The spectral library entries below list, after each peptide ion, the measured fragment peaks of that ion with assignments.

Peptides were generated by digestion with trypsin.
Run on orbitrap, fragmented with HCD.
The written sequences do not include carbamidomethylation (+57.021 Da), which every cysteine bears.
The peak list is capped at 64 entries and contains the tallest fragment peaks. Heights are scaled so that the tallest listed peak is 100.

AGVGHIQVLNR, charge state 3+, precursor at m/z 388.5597
101.060, 11
101.071, 9 <a2>
110.071, 24 <immonium H>
111.044, 17
114.074, 7
120.081, 20
129.055, 45
129.066, 9 <b2>
129.102, 14
136.076, 3
143.070, 4
147.065, 72
150.066, 4
157.097, 3
159.113, 2
161.081, 3
167.056, 5
167.092, 11
171.101, 3
175.119, 14 <y1>
178.061, 5
195.087, 26
207.113, 3
223.063, 11
223.155, 5
225.043, 4
228.134, 1 <b3>
241.179, 3
242.150, 2
251.150, 3
259.189, 3
268.979, 1
272.133, 4 <y2-17>
274.118, 3
285.009, 24
289.161, 6 <y2>
294.155, 8 <internal-VGH>
299.061, 8
303.021, 4
308.170, 6 <internal-GHI>
323.182, 6
345.066, 2
351.177, 7 <internal-GVGH>
355.069, 100
371.101, 11
373.080, 12
402.246, 8 <y3>
415.127, 4
436.267, 2
440.261, 9 <y7^2+>
451.254, 3
464.258, 3
468.772, 9 <y8^2+>
501.313, 11 <y4>
535.295, 4 <b6>
543.287, 5
546.816, 8 <y10^2+>
611.359, 3
612.344, 5 <y5-17>
629.372, 28 <y5>
630.311, 3
742.456, 28 <y6>
879.506, 3 <y7>
936.528, 5 <y8>
Confidence: secure

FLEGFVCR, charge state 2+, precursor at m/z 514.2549
120.081, 100 <immonium F>
129.102, 7
141.066, 8
143.119, 4
147.113, 5
175.119, 16 <y1>
181.134, 34
183.114, 5
185.166, 4
186.089, 5
198.088, 6
201.123, 4
209.129, 12
215.114, 4
215.140, 6 <internal-LE-28>
226.444, 5
226.468, 9
233.165, 72 <a2>
233.191, 5
235.075, 6
242.149, 4
243.109, 13
243.136, 4 <internal-LE>
254.151, 8
261.160, 21 <b2>
311.172, 6
318.124, 9 <y2-17>
328.199, 22
334.143, 6 <internal-EGF>
335.150, 7 <y2>
356.193, 12
371.638, 3
408.262, 5
419.239, 5
434.221, 5 <y3>
441.286, 6
444.291, 19
457.257, 5
547.302, 6
559.319, 47
581.289, 8 <y4>
618.338, 6
619.335, 12
638.307, 56 <y5>
672.403, 62
689.374, 9
690.374, 19
694.367, 9
749.341, 14 <y6-18>
767.351, 98 <y6>
785.480, 10
786.498, 4
814.408, 4
817.462, 7
818.473, 31
842.510, 24
880.437, 17 <y7>
881.460, 5
Confidence: secure

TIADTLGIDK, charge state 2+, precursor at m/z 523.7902
101.071, 8
120.081, 2
129.102, 3 <y1-18>
130.086, 2 <y1-17>
142.122, 4
143.117, 7 <internal-LG-28>
147.112, 4 <y1>
169.133, 2
171.112, 2 <internal-LG>
178.053, 3
185.164, 1
187.144, 100 <a2>
210.025, 1
215.138, 15 <b2>
244.128, 1 <y2-18>
246.078, 1
262.139, 7 <y2>
270.108, 2 <internal-ADT-18>
272.160, 2 <internal-TLG>
288.119, 4 <internal-ADT>
301.060, 3
303.057, 2
375.224, 3 <y3>
383.191, 1 <b4-18>
387.188, 2 <internal-DTLG>
399.223, 1 <internal-LGID>
430.228, 1
432.244, 9 <y4>
440.212, 3
458.224, 5
500.270, 1
543.312, 1
545.331, 2 <y5>
553.294, 1
571.306, 1
646.376, 6 <y6>
761.403, 5 <y7>
814.420, 2
832.439, 26 <y8>
Confidence: secure

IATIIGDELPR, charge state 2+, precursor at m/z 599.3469
120.081, 10
120.696, 8
129.103, 10
136.076, 7
147.113, 9
157.133, 14 <a2>
185.128, 27 <b2>
187.145, 40 <internal-TI-28>
197.129, 11 <internal-TI-18>
215.139, 17 <internal-TI>
226.461, 39
255.149, 7 <y2-17>
268.165, 37 <b3-18>
272.173, 11 <y2>
286.176, 33 <b3>
353.252, 10
381.248, 26 <b4-18>
399.262, 13 <b4>
477.998, 12
514.299, 19 <y4>
546.304, 8
590.309, 17
590.820, 8
629.324, 12 <y5>
686.346, 94 <y6>
717.396, 13
799.433, 100 <y7>
803.389, 8
912.507, 20 <y8>
956.472, 10
982.491, 8
1013.567, 31 <y9>
1014.555, 16
1084.596, 14 <y10>
1203.356, 8
Confidence: secure

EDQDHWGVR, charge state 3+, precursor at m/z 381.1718
129.102, 4
130.065, 4
139.050, 5
141.103, 15
143.117, 3
155.082, 4
158.093, 4 <y1-17>
159.092, 4 <immonium W>
169.097, 57
169.134, 64
170.061, 3
174.631, 2
175.119, 13 <y1>
181.061, 18
185.129, 3
185.166, 3
197.128, 81
199.071, 10
209.055, 3
222.160, 4
226.446, 8
226.476, 4
227.066, 9 <b2-18>
240.170, 11
244.093, 3
250.155, 84
250.635, 3 <y4-17^2+>
253.095, 6
268.165, 100
272.175, 3
274.185, 3 <y2>
282.181, 7
310.212, 77
320.814, 4
325.138, 4
327.677, 8 <y5^2+>
331.208, 27 <y3>
335.831, 5
336.130, 4
336.812, 3
338.825, 6
353.255, 27
363.219, 5
363.822, 3
364.125, 8
364.809, 5
367.675, 4
369.498, 2
382.816, 8
385.191, 9 <y6^2+>
410.216, 3
431.700, 3
432.199, 6
440.214, 7 <y7-18^2+>
440.708, 24 <y7-17^2+>
441.984, 2
467.219, 4
503.209, 3
503.715, 3
507.237, 3
517.286, 25 <y4>
593.307, 4
654.344, 4 <y5>
934.568, 2
Confidence: secure